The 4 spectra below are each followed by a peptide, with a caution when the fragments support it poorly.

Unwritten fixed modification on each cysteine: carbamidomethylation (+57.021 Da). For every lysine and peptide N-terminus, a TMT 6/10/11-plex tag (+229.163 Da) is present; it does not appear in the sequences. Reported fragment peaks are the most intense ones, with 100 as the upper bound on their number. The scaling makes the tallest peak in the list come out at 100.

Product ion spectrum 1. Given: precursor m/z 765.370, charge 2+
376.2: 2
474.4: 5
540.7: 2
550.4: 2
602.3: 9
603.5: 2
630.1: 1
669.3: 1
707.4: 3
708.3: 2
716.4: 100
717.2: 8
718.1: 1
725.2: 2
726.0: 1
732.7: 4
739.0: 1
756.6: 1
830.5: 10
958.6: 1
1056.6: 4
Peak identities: 602.3 is y3 +PEK, 474.4 is b2 +ED, 830.5 is b6-H3PO4, 716.4 is prec-H3PO4 2+, 603.5 is y3 13C
Sequence: EDGVMS(+79.97)PEK, secure, 99%

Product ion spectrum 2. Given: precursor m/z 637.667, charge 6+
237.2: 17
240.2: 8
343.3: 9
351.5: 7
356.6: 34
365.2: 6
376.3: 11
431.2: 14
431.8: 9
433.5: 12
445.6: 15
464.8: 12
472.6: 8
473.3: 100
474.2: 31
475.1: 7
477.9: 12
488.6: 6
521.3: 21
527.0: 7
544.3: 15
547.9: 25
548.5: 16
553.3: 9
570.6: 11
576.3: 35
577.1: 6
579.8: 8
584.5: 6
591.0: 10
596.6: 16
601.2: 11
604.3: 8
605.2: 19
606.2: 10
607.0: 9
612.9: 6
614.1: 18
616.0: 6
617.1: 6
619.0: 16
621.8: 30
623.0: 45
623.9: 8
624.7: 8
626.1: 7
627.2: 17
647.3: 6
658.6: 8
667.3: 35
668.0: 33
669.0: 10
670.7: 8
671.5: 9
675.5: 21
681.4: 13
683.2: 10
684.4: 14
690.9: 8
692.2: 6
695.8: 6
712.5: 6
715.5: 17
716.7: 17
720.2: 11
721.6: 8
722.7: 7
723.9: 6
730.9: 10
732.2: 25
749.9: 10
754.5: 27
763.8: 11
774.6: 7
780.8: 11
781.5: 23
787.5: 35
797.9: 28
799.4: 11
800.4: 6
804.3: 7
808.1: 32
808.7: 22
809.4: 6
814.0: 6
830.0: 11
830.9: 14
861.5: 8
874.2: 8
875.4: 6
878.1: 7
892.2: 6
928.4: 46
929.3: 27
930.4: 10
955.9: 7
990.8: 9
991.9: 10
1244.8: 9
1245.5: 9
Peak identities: 376.3 is y1 +K, 473.3 is y2 +P, 237.2 is y2 2+, 544.3 is y3 +A, 712.5 is y5 +PA, 356.6 is y5 2+, 547.9 is y9 2+, 619.0 is y11 2+ +AA, 667.3 is y12 2+ +P, 991.9 is y18 2+, 343.3 is b1 +L, 684.4 is b4 +PED, 799.4 is b5 +D, 928.4 is b6 +E, 675.5 is b10 2+, 808.1 is b13 2+ +PPA, 1244.8 is b22 2+, 474.2 is y2 13C, 800.4 is b5 13C, 929.3 is b6 13C
Sequence: LPEDDEPPARPPAPAGAS(+79.97)PLAEPAAPPSTPAAPK, probable, 90%; LPEDDEPPARPPAPAGASPLAEPAAPPST(+79.97)PAAPK, outside chance, 5%

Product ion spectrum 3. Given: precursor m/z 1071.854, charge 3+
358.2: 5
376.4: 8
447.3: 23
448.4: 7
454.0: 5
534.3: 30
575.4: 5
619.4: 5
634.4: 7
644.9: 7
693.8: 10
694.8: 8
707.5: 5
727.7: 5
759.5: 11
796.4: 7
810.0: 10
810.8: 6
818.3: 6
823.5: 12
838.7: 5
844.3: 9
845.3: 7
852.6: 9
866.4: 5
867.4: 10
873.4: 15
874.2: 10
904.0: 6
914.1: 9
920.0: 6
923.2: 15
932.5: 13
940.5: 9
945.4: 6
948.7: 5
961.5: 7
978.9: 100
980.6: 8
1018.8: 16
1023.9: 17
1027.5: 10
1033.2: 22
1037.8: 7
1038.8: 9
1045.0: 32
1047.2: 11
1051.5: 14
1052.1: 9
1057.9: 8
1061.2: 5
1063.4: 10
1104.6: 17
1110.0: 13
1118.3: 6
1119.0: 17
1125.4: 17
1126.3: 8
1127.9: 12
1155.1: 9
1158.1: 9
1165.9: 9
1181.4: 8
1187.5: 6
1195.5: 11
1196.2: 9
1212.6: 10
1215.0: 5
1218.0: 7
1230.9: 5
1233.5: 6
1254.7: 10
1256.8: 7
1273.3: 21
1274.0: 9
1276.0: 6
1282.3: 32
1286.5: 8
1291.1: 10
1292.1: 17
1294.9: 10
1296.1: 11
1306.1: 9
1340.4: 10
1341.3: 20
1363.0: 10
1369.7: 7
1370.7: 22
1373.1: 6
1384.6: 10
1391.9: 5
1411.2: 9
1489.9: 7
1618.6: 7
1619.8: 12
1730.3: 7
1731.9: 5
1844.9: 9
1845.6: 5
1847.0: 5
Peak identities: 376.4 is y1 +K, 447.3 is y2 +A, 534.3 is y3 +S, 978.9 is y7, 1254.7 is y9 +EF, 1369.7 is y10 +D, 1051.5 is y16 2+, 1196.2 is y19 2+ +SDS, 575.4 is b3 +ESE, 823.5 is b5 +TF, 1618.6 is b12, 810.0 is b12 2+, 1731.9 is b13 +I, 866.4 is b13 2+, 1844.9 is b14 +I, 923.2 is b14 2+, 980.6 is b15 2+ +D, 1045.0 is b16 2+ +E, 1119.0 is b17 2+ +F, 1291.1 is b20 2+ +PTF, 358.2 is y1-H2O, 961.5 is y7-NH3, 874.2 is b14-H3PO4 2+, 914.1 is b14-H2O 2+, 1158.1 is b18-H2O 2+, 1282.3 is b20-H2O 2+, 1292.1 is b21-H3PO4 2+, 1370.7 is b23-H3PO4 2+, 1384.6 is y22 2+ or b22 2+, 448.4 is y2 13C
Sequence: ESETFSDSS(+79.97)PIEIIDEFPTFVSAK, favoured, 65%; ESETFSDS(+79.97)SPIEIIDEFPTFVSAK, outside chance, 15%; ESETFS(+79.97)DSSPIEIIDEFPTFVSAK, outside chance, 10%

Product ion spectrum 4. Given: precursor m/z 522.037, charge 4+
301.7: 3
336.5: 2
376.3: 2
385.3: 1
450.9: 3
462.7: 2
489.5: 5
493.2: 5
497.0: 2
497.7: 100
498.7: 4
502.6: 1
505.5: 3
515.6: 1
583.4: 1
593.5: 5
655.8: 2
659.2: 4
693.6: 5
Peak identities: 505.5 is y2 +EK, 301.7 is y3 2+ +P, 450.9 is y5 2+ +MS(+79.97), 593.5 is b7 2+, 659.2 is b8 2+ +M, 693.6 is b9-H3PO4 2+, 497.7 is prec-H3PO4 4+
Sequence: VVKEDGVMS(+79.97)PEK, secure, 99%

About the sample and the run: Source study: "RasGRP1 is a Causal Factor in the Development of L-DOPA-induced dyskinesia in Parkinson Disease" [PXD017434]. Organism: Mus musculus. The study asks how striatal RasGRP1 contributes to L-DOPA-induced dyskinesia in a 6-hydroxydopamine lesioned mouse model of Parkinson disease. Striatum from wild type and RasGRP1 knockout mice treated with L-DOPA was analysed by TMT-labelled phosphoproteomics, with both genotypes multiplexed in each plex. Protease used: trypsin. Fragmentation: CID; instrument: Orbitrap Fusion. Fragments were measured at unit resolution, so match them within 0.5 m/z.